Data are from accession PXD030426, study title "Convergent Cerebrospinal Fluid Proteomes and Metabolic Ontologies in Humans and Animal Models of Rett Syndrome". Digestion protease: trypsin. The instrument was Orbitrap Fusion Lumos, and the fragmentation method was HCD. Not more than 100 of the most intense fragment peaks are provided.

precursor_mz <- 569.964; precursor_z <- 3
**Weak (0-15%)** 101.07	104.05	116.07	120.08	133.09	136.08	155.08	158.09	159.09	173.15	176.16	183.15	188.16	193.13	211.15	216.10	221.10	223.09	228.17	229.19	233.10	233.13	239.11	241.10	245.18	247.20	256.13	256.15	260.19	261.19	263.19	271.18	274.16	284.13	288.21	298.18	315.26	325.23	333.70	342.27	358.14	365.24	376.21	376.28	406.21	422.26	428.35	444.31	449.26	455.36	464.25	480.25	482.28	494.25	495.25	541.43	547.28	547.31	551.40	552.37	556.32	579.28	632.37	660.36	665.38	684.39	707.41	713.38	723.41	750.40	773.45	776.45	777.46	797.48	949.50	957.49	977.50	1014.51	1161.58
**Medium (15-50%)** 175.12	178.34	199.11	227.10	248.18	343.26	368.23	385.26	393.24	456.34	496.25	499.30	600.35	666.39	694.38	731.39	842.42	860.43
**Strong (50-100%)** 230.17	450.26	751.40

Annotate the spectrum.
104.05 [immonium M], 120.08 [immonium F], 136.08 [immonium Y], 155.08 [internal-GP], 158.09 [y1-NH3+], 175.12 [y1+], 183.15 [internal-PL-CO], 193.13 [y3++], 199.11 [internal-PE-CO], 211.15 [internal-PL], 216.10 [internal-TN], 227.10 [internal-PE], 230.17 [tag ion], 233.10 [internal-MT], 271.18 [y2-NH3+], 284.13 [internal-GPE], 288.21 [y2+], 358.14 [internal-PEM], 365.24 [a1+], 368.23 [y3-NH3+], 385.26 [y3+], 393.24 [b1+], 422.26 [a2+], 450.26 [b2+], 482.28 [y4-NH3+], 499.30 [y4+], 547.31 [b3+], 600.35 [y5+], 666.39 [a4+], 694.38 [b4+], 713.38 [y6-H2O+], 723.41 [a5+], 731.39 [y6+], 751.40 [b5+], 842.42 [y7-H2O+], 860.43 [y7+], 949.50 [a7+], 957.49 [y8+], 977.50 [b7+], 1014.51 [y9+], 1161.58 [y10+]

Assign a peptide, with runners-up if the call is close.
[TMT6plex]-YGPFGPEMTNPLR 99%

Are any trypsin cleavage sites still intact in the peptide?
No site was missed.

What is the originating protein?
Autotaxin (ENPP2, Q13822, Homo sapiens), residues 318 to 330 (other genes whose proteins hold it: 1).